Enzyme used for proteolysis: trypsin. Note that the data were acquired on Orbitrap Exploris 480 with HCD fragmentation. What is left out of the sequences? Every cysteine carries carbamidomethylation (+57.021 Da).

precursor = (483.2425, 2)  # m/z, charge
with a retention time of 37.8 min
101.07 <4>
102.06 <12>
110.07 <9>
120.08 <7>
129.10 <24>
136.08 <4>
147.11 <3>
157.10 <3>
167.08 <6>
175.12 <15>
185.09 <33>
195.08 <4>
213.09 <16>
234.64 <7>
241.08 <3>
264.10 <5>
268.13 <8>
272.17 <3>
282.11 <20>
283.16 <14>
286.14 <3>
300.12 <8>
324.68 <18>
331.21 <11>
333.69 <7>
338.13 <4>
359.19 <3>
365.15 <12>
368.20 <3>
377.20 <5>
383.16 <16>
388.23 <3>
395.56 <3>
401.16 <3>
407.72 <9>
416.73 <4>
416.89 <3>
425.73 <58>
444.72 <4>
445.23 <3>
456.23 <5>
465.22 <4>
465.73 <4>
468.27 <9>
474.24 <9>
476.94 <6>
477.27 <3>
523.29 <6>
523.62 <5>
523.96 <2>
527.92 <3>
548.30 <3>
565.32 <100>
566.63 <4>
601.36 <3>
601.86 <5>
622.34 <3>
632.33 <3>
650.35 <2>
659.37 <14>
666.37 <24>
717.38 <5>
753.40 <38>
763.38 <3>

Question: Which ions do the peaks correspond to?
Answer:
175.12	y1
331.21	y3
468.27	y4
234.64	y4²⁺
565.32	y5
283.16	y5²⁺
666.37	y6
333.69	y6²⁺
753.40	y7
377.20	y7²⁺
425.73	y8²⁺
213.09	b2
300.12	b3
401.16	b4
548.30	y5-NH3
324.68	y6-H2O²⁺
368.20	y7-H2O²⁺
416.73	y8-H2O²⁺
195.08	b2-H2O
282.11	b3-H2O
383.16	b4-H2O
185.09	a2
474.24	parent-H2O²⁺
129.10	internal GV-CO
157.10	internal GV
268.13	internal PST-H2O
286.14	internal PST
110.07	immonium H

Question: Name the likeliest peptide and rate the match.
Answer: DPSTPHGVR, probability 0.99

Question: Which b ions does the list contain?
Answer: b2, b3 and b4.